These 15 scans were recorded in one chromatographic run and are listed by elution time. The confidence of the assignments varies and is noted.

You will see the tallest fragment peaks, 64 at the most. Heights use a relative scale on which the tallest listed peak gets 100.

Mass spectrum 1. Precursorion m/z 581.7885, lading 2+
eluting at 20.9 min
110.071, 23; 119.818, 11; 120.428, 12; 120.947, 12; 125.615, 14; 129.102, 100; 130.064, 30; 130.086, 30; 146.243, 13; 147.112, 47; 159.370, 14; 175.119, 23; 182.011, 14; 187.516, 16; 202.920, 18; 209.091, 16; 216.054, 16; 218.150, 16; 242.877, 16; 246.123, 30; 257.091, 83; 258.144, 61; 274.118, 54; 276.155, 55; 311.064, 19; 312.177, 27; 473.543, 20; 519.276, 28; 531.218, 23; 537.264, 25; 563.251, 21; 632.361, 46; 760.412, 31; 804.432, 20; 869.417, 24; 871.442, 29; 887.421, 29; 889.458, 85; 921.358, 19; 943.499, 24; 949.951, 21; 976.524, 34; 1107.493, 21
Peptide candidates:
1. AW(ox)EQIKDEK	0.75
2. none of these	0.25
Labelled peaks: 147.11 = y1; 276.16 = y2; 519.28 = y4; 632.36 = y5; 760.41 = y6; 889.46 = y7; 274.12 = b2; 531.22 = b4; 887.42 = b7; 129.10 = y1-H2O; 130.09 = y1-NH3; 258.14 = y2-H2O; 871.44 = y7-H2O; 537.26 = y8-H2O^2+; 869.42 = b7-H2O; 246.12 = a2

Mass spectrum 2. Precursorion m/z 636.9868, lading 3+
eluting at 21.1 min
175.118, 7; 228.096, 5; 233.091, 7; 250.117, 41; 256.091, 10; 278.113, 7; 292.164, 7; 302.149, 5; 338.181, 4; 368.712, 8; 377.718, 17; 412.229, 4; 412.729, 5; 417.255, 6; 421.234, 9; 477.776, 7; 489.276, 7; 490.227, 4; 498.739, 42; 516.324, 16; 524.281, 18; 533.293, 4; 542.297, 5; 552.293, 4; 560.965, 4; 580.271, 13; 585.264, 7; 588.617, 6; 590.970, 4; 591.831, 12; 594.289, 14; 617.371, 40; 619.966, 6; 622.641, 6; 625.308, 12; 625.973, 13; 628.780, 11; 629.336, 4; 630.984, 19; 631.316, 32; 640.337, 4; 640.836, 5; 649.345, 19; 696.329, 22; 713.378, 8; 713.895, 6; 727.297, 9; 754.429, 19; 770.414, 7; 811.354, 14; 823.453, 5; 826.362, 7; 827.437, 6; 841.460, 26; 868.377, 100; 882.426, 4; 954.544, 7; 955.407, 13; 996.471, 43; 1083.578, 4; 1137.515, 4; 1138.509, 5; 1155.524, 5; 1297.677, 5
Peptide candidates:
1. (+26)-NDNNKDVELSHTVNRK	0.85
2. none of these	0.15
Labelled peaks: 417.26 = y3; 516.32 = y4; 617.37 = y5; 754.43 = y6; 377.72 = y6^2+; 841.46 = y7; 421.23 = y7^2+; 954.54 = y8; 477.78 = y8^2+; 1083.58 = y9; 542.30 = y9^2+; 591.83 = y10^2+; 1297.68 = y11; 649.35 = y11^2+; 770.41 = y13^2+; 827.44 = y14^2+; 256.09 = b2; 727.30 = b6; 826.36 = b7; 955.41 = b8; 1155.52 = b10; 368.71 = y6-H2O^2+; 823.45 = y7-H2O; 412.23 = y7-H2O^2+; 533.29 = y9-H2O^2+; 640.34 = y11-H2O^2+; 640.84 = y11-NH3^2+; 1137.52 = b10-H2O; 228.10 = a2; 630.98 = prec-H2O^3+; 631.32 = prec-NH3^3+; 338.18 = int(LSH)

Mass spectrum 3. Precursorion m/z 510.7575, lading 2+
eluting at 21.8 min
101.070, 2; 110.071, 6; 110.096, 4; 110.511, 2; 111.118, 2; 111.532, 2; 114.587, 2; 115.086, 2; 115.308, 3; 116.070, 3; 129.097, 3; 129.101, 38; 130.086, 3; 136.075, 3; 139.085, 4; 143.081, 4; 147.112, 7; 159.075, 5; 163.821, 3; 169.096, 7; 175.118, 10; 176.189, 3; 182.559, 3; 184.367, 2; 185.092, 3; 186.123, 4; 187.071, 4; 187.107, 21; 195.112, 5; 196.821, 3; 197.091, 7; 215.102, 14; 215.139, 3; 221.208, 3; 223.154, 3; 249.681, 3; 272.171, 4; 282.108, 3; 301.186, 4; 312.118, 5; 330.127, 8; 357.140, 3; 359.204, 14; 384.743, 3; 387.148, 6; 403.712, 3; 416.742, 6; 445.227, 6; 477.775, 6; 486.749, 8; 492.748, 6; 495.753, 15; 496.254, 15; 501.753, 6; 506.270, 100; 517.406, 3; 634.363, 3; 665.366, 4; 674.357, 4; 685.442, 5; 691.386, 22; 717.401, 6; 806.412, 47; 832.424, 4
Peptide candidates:
1. (+26)-STDGKPFSR	0.70
2. none of these	0.30
Labelled peaks: 175.12 = y1; 506.27 = y4; 634.36 = y5; 691.39 = y6; 806.41 = y7; 403.71 = y7^2+; 215.10 = b2; 330.13 = b3; 387.15 = b4; 674.36 = y6-NH3; 445.23 = y8-H2O^2+; 197.09 = b2-H2O; 312.12 = b3-H2O; 187.11 = a2; 501.75 = prec-H2O^2+; 186.12 = int(GK)

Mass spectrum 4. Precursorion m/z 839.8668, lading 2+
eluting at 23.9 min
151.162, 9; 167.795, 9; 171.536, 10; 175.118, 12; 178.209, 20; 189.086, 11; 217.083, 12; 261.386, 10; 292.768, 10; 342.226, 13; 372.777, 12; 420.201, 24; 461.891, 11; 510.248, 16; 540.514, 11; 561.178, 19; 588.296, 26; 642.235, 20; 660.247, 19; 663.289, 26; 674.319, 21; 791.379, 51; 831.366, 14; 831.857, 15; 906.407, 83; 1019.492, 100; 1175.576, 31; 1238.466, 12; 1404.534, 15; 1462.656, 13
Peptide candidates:
1. DTDGDGVIDKQDAC(pam)R	0.75
2. none of these	0.25
Labelled peaks: 175.12 = y1; 420.20 = y3; 663.29 = y5; 791.38 = y6; 906.41 = y7; 1019.49 = y8; 510.25 = y8^2+; 1175.58 = y10; 588.30 = y10^2+; 674.32 = y12^2+; 1462.66 = y13; 217.08 = b2; 561.18 = b6; 660.25 = b7; 642.24 = b7-H2O; 189.09 = a2; 831.37 = prec-NH3^2+

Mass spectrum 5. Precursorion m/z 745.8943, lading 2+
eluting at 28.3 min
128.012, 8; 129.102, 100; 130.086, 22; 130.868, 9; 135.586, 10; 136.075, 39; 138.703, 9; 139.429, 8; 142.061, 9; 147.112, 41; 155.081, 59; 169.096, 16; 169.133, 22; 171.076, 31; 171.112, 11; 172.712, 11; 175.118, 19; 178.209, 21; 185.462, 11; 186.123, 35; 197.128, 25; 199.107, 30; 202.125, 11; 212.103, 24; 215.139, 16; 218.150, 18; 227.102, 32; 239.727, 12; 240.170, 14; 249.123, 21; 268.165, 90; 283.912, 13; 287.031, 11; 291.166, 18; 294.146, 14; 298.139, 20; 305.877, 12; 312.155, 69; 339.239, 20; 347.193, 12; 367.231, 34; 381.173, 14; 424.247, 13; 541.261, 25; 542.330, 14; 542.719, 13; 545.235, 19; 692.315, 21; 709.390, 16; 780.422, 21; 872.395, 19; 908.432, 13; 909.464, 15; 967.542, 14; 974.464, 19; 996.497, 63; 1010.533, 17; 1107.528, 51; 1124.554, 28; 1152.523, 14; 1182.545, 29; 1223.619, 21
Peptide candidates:
1. (+26)-AGLVQSEASFKEAK	0.80
2. none of these	0.20
Labelled peaks: 147.11 = y1; 218.15 = y2; 347.19 = y3; 709.39 = y6; 780.42 = y7; 909.46 = y8; 996.50 = y9; 1124.55 = y10; 1223.62 = y11; 155.08 = b2; 268.17 = b3; 367.23 = b4; 129.10 = y1-H2O; 130.09 = y1-NH3; 1107.53 = y10-NH3; 240.17 = a3; 339.24 = a4

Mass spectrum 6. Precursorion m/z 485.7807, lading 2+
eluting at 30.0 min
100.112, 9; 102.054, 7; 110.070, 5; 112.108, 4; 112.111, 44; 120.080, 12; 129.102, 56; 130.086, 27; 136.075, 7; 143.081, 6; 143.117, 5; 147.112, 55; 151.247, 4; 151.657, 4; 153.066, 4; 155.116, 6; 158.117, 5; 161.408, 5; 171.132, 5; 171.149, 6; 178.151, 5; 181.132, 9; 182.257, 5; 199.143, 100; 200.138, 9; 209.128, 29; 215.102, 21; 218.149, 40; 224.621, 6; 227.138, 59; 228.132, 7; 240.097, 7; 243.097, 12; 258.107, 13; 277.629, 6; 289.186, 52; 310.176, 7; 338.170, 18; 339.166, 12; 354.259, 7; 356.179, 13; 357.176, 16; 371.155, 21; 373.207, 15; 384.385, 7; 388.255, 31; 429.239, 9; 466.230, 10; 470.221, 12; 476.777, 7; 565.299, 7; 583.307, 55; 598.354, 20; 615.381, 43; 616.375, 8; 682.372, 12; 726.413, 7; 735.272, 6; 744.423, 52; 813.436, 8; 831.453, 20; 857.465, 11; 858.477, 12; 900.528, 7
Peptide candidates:
1. (+26)-LSEQVVAAK	0.85
2. none of these	0.15
Labelled peaks: 147.11 = y1; 218.15 = y2; 289.19 = y3; 388.26 = y4; 615.38 = y6; 744.42 = y7; 831.45 = y8; 227.14 = b2; 356.18 = b3; 583.31 = b5; 682.37 = b6; 129.10 = y1-H2O; 130.09 = y1-NH3; 200.14 = y2-H2O; 598.35 = y6-NH3; 726.41 = y7-H2O; 209.13 = b2-H2O; 338.17 = b3-H2O; 466.23 = b4-H2O; 565.30 = b5-H2O; 112.11 = a1; 199.14 = a2; 476.78 = prec-H2O^2+; 143.08 = int(AA); 228.13 = int(QV); 240.10 = int(EQ-H2O); 258.11 = int(EQ); 339.17 = int(EQV-H2O); 357.18 = int(EQV); 102.05 = imm E

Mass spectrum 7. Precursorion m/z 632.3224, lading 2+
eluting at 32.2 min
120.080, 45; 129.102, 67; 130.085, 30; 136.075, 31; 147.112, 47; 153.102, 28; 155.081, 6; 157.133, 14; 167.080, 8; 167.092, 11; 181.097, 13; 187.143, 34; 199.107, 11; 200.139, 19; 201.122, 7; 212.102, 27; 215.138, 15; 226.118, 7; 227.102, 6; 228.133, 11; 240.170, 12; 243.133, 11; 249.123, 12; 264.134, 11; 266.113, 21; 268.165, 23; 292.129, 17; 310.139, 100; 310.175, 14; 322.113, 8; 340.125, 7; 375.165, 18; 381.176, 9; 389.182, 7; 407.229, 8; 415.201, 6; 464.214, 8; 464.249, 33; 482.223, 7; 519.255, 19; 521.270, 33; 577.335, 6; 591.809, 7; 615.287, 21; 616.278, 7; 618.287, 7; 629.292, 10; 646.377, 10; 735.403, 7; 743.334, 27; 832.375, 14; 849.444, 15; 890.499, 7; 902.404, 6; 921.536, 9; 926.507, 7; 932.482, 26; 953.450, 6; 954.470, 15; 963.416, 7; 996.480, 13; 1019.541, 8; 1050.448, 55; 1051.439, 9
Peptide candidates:
1. (+26)-IQM(ox)NSAIGPYK	0.90
Labelled peaks: 147.11 = y1; 310.18 = y2; 407.23 = y3; 464.25 = y4; 577.34 = y5; 735.40 = y7; 849.44 = y8; 996.48 = y9; 268.17 = b2; 415.20 = b3; 616.28 = b5; 954.47 = b9; 129.10 = y1-H2O; 130.09 = y1-NH3; 932.48 = y9-CH4SO; 240.17 = a2; 136.08 = imm Y

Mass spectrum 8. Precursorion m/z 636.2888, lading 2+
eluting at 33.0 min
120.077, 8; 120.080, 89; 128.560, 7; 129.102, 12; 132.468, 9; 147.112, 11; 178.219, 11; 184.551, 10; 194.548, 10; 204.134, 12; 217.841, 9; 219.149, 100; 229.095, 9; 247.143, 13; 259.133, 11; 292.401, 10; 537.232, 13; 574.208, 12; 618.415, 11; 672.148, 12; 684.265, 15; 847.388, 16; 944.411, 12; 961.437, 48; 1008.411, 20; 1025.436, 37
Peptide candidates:
1. FVNNLM(ox)W(diox)DGK	0.90
Labelled peaks: 147.11 = y1; 204.13 = y2; 537.23 = y4; 684.27 = y5; 1025.44 = y8; 247.14 = b2; 129.10 = y1-H2O; 847.39 = y7-CH4SO; 961.44 = y8-CH4SO; 1008.41 = y8-NH3; 219.15 = a2; 229.10 = int(NN); 120.08 = imm F

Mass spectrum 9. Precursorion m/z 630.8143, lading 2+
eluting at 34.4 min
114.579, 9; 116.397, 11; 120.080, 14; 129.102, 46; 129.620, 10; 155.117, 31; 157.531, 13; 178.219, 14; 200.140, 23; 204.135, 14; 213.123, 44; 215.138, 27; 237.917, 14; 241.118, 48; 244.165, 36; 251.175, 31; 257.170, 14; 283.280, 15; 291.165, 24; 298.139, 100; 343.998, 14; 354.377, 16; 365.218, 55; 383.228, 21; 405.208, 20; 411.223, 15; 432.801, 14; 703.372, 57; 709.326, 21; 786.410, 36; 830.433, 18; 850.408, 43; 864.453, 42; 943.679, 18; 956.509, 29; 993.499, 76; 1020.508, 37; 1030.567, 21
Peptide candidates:
1. (+26)-VDGLM(ox)ANLNSGK	0.85
2. none of these	0.15
Labelled peaks: 204.14 = y2; 291.17 = y3; 405.21 = y4; 703.37 = y7; 850.41 = y8; 1020.51 = y10; 241.12 = b2; 298.14 = b3; 411.22 = b4; 129.10 = y1-H2O; 786.41 = y8-CH4SO; 956.51 = y10-CH4SO; 993.50 = b10-CH4SO; 213.12 = a2; 383.23 = a4

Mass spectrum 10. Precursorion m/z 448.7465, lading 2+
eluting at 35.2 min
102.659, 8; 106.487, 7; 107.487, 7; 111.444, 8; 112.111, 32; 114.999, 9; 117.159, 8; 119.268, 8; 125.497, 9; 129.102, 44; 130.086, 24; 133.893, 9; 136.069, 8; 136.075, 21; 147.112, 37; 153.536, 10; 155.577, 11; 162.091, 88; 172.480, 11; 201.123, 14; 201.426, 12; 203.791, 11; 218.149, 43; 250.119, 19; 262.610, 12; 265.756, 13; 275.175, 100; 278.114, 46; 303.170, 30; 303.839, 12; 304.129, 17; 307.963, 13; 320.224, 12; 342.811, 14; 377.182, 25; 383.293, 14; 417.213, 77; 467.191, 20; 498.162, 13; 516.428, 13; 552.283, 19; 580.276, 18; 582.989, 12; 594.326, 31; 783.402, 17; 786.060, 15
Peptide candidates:
1. (+26)-IYNYVAK	0.85
2. none of these	0.15
Labelled peaks: 147.11 = y1; 218.15 = y2; 594.33 = y5; 303.17 = b2; 417.21 = b3; 580.28 = b4; 129.10 = y1-H2O; 130.09 = y1-NH3; 201.12 = y2-NH3; 112.11 = a1; 275.18 = a2; 552.28 = a4; 250.12 = int(YN-CO); 278.11 = int(YN); 377.18 = int(NYV); 136.08 = imm Y

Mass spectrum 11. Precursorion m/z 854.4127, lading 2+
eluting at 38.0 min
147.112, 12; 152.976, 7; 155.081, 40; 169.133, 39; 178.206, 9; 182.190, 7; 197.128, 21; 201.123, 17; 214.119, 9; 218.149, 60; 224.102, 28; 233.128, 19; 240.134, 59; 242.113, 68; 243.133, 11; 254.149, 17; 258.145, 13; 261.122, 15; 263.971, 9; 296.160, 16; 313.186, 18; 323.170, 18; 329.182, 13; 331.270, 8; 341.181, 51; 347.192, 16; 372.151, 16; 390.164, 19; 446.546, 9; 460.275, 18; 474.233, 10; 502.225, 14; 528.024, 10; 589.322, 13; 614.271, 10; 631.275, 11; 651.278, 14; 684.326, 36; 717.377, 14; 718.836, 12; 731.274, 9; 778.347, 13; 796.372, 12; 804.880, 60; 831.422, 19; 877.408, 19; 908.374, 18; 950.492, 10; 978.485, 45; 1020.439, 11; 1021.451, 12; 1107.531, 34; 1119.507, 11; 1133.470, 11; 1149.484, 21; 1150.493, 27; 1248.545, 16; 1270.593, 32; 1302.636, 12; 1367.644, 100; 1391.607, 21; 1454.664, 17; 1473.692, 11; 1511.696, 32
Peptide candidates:
1. VPGSPYEFNQELEKA	0.99
Labelled peaks: 218.15 = y2; 347.19 = y3; 460.28 = y4; 589.32 = y5; 717.38 = y6; 831.42 = y7; 978.49 = y8; 1107.53 = y9; 1270.59 = y10; 1367.64 = y11; 684.33 = y11^2+; 1454.66 = y12; 1511.70 = y13; 804.88 = y14^2+; 197.13 = b2; 254.15 = b3; 341.18 = b4; 877.41 = b8; 1119.51 = b10; 1248.55 = b11; 201.12 = y2-NH3; 329.18 = y3-H2O; 718.84 = y12-H2O^2+; 796.37 = y14-NH3^2+; 323.17 = b4-H2O; 169.13 = a2; 313.19 = a4; 155.08 = int(PG); 224.10 = int(PGS-H2O); 233.13 = int(PY-CO); 240.13 = int(EK-H2O); 242.11 = int(PGS); 243.13 = int(EL); 258.15 = int(EK); 261.12 = int(PY); 372.15 = int(NQE); 390.16 = int(PYE); 502.23 = int(PGSPY); 631.28 = int(PGSPYE); 651.28 = int(PYEFN)

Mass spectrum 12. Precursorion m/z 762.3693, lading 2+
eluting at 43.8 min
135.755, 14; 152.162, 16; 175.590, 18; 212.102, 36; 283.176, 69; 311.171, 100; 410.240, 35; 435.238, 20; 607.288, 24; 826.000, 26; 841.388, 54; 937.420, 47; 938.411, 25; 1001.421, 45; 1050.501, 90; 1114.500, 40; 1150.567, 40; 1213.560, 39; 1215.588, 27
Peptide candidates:
1. (+26)-QGVVLC(cam)SFGDM(ox)IR	0.90
Labelled peaks: 435.24 = y3; 607.29 = y5; 841.39 = y7; 1001.42 = y8; 1114.50 = y9; 1213.56 = y10; 212.10 = b2; 311.17 = b3; 410.24 = b4; 937.42 = y8-CH4SO; 1050.50 = y9-CH4SO; 283.18 = a3

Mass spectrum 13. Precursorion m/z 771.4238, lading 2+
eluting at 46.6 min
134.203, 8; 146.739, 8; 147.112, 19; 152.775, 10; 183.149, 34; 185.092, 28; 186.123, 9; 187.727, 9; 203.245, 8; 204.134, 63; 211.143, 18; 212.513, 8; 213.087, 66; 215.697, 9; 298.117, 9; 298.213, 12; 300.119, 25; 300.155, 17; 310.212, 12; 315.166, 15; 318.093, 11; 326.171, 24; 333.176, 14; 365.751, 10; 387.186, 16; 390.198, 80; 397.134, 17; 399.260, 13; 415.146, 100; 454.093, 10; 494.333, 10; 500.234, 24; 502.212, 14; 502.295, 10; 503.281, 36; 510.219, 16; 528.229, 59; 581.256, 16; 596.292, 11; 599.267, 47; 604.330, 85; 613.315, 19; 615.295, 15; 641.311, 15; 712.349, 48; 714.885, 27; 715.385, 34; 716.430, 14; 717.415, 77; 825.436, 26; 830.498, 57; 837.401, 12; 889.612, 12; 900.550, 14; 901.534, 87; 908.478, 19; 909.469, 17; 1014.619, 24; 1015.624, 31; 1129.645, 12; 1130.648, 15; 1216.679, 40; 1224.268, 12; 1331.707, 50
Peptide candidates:
1. LPDSDLAIITIGQ(deam)GK	0.99
Labelled peaks: 147.11 = y1; 204.13 = y2; 333.18 = y3; 390.20 = y4; 503.28 = y5; 604.33 = y6; 717.42 = y7; 830.50 = y8; 901.53 = y9; 1014.62 = y10; 1129.65 = y11; 1216.68 = y12; 1331.71 = y13; 714.89 = y14^2+; 211.14 = b2; 326.17 = b3; 528.23 = b5; 641.31 = b6; 712.35 = b7; 825.44 = b8; 186.12 = y2-H2O; 315.17 = y3-H2O; 510.22 = b5-H2O; 183.15 = a2; 500.23 = a5; 613.32 = a6; 185.09 = int(PD-CO); 213.09 = int(PD); 298.21 = int(LAI); 300.12 = int(PDS); 300.16 = int(DLA); 318.09 = int(DSD); 387.19 = int(SDLA); 399.26 = int(AIIT); 415.15 = int(PDSD); 599.27 = int(PDSDLA); 715.39 = y14^2+ M+1; 1130.65 = y11 M+1

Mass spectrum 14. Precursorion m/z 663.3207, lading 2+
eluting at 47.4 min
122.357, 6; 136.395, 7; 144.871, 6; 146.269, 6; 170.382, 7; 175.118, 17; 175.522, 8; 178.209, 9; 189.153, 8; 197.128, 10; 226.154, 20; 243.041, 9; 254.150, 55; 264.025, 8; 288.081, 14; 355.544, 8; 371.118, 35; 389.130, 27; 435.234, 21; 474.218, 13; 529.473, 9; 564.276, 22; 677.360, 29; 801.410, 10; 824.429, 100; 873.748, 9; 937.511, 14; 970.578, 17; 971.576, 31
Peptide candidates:
1. DGDTIFIEP(ox)FR	0.75
2. none of these	0.25
Labelled peaks: 175.12 = y1; 435.23 = y3; 564.28 = y4; 677.36 = y5; 824.43 = y6; 937.51 = y7; 288.08 = b3; 389.13 = b4; 371.12 = b4-H2O

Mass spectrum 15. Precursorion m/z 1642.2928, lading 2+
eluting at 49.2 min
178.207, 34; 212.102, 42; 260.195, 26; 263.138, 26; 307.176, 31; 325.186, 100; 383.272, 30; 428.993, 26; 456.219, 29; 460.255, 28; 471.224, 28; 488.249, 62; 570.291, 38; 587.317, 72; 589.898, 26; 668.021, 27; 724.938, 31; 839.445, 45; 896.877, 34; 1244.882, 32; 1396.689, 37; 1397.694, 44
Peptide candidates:
1. NPLYVVDGM(ox)PTDNINNINTNDITSYEVLK as its M+1 isotope	0.85
2. none of these	0.15
Labelled peaks: 260.20 = y2; 839.45 = y7; 1396.69 = y12; 212.10 = b2; 325.19 = b3; 488.25 = b4; 587.32 = b5; 307.18 = b3-H2O; 471.22 = b4-NH3; 570.29 = b5-NH3; 460.26 = a4; 263.14 = int(YV); 456.22 = int(NINN); 1397.69 = y12 M+1

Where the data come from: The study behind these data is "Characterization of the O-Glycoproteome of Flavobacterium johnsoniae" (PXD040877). Species sampled: Flavobacterium johnsoniae UW101. The proteins underwent trypsin digestion. Which instrument? Orbitrap Fusion Lumos.